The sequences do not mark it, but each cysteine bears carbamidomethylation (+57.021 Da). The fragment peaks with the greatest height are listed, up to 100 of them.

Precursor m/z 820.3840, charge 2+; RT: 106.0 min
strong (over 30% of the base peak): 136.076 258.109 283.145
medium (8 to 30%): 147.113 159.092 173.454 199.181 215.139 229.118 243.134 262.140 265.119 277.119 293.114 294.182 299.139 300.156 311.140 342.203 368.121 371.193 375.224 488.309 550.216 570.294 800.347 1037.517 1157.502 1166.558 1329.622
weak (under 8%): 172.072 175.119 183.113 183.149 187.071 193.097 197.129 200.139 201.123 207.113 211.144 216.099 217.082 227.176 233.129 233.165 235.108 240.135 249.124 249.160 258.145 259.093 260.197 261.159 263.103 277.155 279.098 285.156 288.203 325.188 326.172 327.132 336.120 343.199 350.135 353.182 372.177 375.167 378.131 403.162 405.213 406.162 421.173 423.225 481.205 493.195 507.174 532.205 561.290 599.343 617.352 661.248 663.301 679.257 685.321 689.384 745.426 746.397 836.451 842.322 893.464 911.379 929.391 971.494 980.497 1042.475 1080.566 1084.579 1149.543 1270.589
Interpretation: FYYEGSFEEILDK (near certain)
Calculated mass: 1638.7454 Da | Precursor mass error: +4.9 ppm | Share of listed intensity explained: 42% | Backbone bonds with an ion: 11 of 12 | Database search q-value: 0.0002 | Taxon: Fusobacterium nucleatum | Measured neutral mass: 1638.753 Da | Stretches of unproven order: F1-Y2
Explained peaks:
136.076	immonium Y
147.113	y1
262.140	y2
283.145	a2
311.140	b2
342.203	internal ILD
350.135	internal YEG
372.177	internal EEI
375.224	y3
406.162	internal FEE
421.173	internal EGSF
488.309	y4
493.195	internal SFEE
599.343	y5-H2O
617.352	y5
746.397	y6
893.464	y7
980.497	y8
1037.517	y9
1149.543	y10-NH3
1166.558	y10
1329.622	y11

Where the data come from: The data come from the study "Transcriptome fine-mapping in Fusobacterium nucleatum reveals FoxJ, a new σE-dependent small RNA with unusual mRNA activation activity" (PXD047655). Derived from Fusobacterium nucleatum subsp. nucleatum ATCC 23726. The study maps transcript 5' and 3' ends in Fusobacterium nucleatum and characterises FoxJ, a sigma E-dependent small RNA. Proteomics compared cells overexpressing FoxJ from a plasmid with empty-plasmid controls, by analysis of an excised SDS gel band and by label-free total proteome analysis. Recorded for this sample: strain: ATCC 23726; material: cells; genome: NZ_CP028109.1. Protein cleavage by trypsin. Acquisition details: instrument Orbitrap Fusion, fragmentation HCD.